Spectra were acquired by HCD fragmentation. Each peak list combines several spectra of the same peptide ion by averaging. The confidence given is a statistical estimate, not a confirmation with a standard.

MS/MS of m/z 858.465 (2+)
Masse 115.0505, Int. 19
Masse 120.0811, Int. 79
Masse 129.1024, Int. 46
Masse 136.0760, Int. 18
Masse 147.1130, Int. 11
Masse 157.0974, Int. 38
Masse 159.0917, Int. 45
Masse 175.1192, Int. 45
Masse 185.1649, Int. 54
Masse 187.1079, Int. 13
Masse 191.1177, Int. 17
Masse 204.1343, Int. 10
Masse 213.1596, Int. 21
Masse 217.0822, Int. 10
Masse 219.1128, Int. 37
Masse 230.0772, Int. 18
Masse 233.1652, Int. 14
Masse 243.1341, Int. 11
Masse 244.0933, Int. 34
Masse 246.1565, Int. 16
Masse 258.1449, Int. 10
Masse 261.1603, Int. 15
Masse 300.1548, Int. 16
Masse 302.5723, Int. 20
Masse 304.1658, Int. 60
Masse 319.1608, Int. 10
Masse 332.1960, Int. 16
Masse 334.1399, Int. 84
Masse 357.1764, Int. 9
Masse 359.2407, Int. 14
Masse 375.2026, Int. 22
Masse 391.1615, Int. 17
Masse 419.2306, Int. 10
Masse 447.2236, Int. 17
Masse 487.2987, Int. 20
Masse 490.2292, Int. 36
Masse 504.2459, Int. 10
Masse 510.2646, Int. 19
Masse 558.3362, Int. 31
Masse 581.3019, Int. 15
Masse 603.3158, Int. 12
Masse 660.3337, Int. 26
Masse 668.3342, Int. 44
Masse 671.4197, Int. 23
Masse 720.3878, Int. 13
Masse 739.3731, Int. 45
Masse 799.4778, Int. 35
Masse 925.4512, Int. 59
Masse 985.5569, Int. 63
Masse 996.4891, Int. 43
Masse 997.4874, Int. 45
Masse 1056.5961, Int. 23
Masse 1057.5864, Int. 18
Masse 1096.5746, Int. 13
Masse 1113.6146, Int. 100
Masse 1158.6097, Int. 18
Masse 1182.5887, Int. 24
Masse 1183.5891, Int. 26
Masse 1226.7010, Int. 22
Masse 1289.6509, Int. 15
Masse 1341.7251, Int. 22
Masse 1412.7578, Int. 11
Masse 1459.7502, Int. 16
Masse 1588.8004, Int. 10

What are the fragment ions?
immonium F at 120.0811 | a1 at 129.1024 | b1 at 157.0974 | immonium W at 159.0917 | y1 at 175.1192 | int(FA-CO) at 191.1177 | int(FA) at 219.1128 | y2 at 246.1565 | int(ADL) at 300.1548 | b2 at 304.1658 | int(FAD) at 334.1399 | int(ADLG) at 357.1764 | y3 at 359.2407 | b3 at 375.2026 | int(FADL) at 447.2236 | y4 at 487.2987 | b4 at 490.2292 | y5 at 558.3362 | b5 at 603.3158 | b6 at 660.3337 | y6 at 671.4197 | y7 at 799.4778 | y8 at 985.5569 | y9 at 1056.5961 | y9 13C at 1057.5864 | y10 at 1113.6146 | y11 at 1226.7010 | y12 at 1341.7251 | y13 at 1412.7578

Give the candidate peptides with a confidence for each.
[+43.0058]-IFADLGAWQIAQLAR, 99%

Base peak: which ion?
The signal at m/z 1113.6146 is annotated y10: the last 10 residues (GAWQIAQLAR), charge 1+.

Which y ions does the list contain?
y1, y2, y3, y4, y5, y6, y7, y8, y9, y10, y11, y12 and y13.

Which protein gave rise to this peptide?
Acetyl-coenzyme A carboxylase carboxyl transferase subunit alpha (accA, P0ABD5), residues 54 to 68.

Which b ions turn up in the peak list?
b1, b2, b3, b4, b5 and b6.